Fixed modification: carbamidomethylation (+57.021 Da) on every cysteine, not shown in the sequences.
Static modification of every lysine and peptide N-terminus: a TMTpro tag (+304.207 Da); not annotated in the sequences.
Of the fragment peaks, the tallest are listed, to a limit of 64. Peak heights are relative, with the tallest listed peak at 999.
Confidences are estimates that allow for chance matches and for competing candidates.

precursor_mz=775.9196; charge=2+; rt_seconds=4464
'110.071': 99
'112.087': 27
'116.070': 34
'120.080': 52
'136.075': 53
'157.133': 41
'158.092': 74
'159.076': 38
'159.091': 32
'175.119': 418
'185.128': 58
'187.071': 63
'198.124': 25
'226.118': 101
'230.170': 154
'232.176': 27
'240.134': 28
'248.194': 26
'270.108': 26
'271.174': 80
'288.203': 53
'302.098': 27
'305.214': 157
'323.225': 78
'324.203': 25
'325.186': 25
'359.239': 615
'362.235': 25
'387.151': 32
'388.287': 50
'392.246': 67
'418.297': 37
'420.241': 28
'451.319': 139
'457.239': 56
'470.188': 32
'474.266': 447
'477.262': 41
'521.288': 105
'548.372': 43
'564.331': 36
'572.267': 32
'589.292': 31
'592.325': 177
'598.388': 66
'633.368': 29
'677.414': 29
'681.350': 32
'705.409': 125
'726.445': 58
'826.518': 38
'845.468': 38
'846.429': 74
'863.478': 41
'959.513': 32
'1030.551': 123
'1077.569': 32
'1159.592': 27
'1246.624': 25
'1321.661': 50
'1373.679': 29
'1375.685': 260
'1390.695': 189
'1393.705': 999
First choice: SEAIASVDDAIR, 0.99
Modifications: only the fixed ones; Chemical formula: C59[13C]7H112N16[15N]2O24; Theoretical neutral mass: 1549.8272 Da; Error: -1.7 ppm; Share of listed intensity explained: 51%; Residues whose order the peaks leave open: A5-S6
Ions assigned: 112.087 is immonium R-NH3, 157.133 is AI-CO internal, 158.092 is y1-NH3+, 159.076 is AS internal, 175.119 is y1+, 185.128 is AI internal, 187.071 is DA internal, 271.174 is y2-NH3+, 288.203 is y2+, 302.098 is DDA internal, 305.214 is tag ion, 359.239 is y3+, 392.246 is b1+, 457.239 is y4-NH3+, 474.266 is y4+, 521.288 is b2+, 564.331 is a3+, 572.267 is y5-NH3+, 589.292 is y5+, 592.325 is b3+, 677.414 is a4+, 705.409 is b4+, 845.468 is b6-H2O+, 846.429 is y8+, 863.478 is b6+, 959.513 is y9+, 1030.551 is y10+, 1077.569 is b8+, 1159.592 is y11+

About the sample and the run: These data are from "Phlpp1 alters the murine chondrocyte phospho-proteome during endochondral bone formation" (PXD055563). Taxonomy: Mus musculus. The sample: material: chondrocytes; extract: total protein (unenriched); fraction: 03. The digesting enzyme was trypsin. Acquisition instrument: Orbitrap Fusion Lumos.